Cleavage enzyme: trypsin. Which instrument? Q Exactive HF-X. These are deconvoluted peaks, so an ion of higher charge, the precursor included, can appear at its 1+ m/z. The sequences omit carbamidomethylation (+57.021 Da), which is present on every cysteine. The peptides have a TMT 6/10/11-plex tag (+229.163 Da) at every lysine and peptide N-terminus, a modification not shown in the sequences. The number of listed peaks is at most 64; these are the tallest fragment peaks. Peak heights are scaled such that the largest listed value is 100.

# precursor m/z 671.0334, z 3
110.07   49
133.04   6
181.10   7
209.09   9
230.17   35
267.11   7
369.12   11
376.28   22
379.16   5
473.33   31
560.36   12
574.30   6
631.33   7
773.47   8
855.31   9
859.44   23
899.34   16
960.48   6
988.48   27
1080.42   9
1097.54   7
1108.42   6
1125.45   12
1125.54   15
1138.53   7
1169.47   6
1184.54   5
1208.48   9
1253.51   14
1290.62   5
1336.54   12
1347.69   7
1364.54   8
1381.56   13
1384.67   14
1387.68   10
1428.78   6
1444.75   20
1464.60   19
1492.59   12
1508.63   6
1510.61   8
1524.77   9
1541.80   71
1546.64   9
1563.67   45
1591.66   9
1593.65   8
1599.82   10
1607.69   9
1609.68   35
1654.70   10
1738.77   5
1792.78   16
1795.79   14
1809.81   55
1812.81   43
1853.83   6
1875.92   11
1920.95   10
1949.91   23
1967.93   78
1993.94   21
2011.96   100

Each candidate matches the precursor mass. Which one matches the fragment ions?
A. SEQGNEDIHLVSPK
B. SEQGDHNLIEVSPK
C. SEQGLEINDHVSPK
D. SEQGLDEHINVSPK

Result: D, SEQGLDEHINVSPK. The number of matched b and y ions is 5 for A, 5 for B, 5 for C and 9 for D.

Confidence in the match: 99%
Assigned peaks: immonium H (110.07); intact tag (230.17); y1 (376.28); y2 (473.33); y3 (560.36); b3 (574.30); b4 (631.33); y5 (773.47); b6 (859.44); a7 (960.48); b7 (988.48); a8 (1097.54); b8 (1125.54)